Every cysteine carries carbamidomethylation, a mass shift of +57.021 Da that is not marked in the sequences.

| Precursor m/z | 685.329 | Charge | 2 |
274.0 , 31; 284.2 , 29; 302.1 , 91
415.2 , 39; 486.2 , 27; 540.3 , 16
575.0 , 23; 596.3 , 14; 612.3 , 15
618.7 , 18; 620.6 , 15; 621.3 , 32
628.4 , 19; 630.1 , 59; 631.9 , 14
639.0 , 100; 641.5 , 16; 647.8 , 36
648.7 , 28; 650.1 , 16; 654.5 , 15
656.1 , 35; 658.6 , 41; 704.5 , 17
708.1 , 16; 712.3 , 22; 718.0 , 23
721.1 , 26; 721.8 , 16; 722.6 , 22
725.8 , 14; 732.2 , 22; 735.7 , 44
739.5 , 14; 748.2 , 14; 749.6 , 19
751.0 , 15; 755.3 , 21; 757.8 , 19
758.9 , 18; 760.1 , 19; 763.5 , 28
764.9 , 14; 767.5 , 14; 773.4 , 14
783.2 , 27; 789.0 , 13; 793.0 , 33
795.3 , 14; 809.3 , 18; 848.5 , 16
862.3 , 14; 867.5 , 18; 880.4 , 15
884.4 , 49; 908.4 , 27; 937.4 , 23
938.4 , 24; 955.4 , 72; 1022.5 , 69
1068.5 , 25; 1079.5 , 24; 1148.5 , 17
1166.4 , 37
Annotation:
- 712.3: y7
- 783.2: y8
- 884.4: y9
- 955.4: y10
- 1068.5: y11
- 302.1: b2
- 415.2: b3
- 486.2: b4
- 795.3: b7
- 908.4: b8
- 1022.5: b9
- 1079.5: b10
- 1166.4: b11
- 647.8: b12^2+
- 937.4: y10-H2O
- 938.4: y10-NH3
- 1148.5: b11-H2O
- 274.0: a2
- 880.4: a8
Peptide candidates:
  DWIATAHLNGSQG (99%)
Mods: none
Calculated monoisotopic mass: 1368.6422 Da
Share of listed intensity explained: 39%
Bond coverage: 11 of 12
Protein: Probable mitochondrial import receptor subunit tom40 (tom40, O13656)
Position in protein: 210-222
Taxon: Schizosaccharomyces pombe
Residues whose order the peaks leave open: D1-W2

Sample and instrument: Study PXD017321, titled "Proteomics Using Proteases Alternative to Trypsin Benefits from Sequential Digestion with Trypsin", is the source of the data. The sample was obtained from Schizosaccharomyces pombe OY26. Recorded for this sample: strain: oy26; material: whole cell lysate; extract: in-gel digest with AspN. Digestion of the proteins employed Asp-N. Spectra were recorded on LTQ Orbitrap Elite using CID fragmentation. Low-resolution MS/MS; allow 0.5 m/z on fragment masses.